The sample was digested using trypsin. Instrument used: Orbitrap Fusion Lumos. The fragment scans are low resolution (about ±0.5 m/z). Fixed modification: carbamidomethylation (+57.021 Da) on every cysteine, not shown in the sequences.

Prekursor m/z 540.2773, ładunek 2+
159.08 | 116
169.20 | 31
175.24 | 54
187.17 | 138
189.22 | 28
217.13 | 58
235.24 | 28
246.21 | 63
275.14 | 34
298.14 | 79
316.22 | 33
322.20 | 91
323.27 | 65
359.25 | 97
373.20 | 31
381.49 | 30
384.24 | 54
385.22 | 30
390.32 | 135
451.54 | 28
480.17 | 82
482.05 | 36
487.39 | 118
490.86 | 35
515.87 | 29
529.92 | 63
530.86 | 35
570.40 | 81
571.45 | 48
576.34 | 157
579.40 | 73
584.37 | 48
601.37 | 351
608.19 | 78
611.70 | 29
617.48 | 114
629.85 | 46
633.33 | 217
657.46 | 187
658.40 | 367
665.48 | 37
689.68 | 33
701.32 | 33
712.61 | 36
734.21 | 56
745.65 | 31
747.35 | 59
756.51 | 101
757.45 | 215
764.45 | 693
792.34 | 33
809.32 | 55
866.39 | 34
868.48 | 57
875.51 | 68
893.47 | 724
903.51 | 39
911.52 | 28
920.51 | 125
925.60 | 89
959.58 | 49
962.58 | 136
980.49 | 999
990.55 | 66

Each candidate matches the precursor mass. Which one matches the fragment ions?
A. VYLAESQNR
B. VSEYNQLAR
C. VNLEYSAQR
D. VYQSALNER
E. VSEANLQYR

B

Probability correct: 0.99
What each peak is: y1 175.24, y2 246.21, y3 359.25, y4 487.39, y5 601.37, y6 764.45, y7 893.47, y8 980.49, y8(2+) 490.86, b2 187.17, b3 316.22, y5-17 584.37, y6-17 747.35, y7-18 875.51, y8-18 962.58, b2-18 169.20, b3-18 298.14, b5-17 576.34, a2 159.08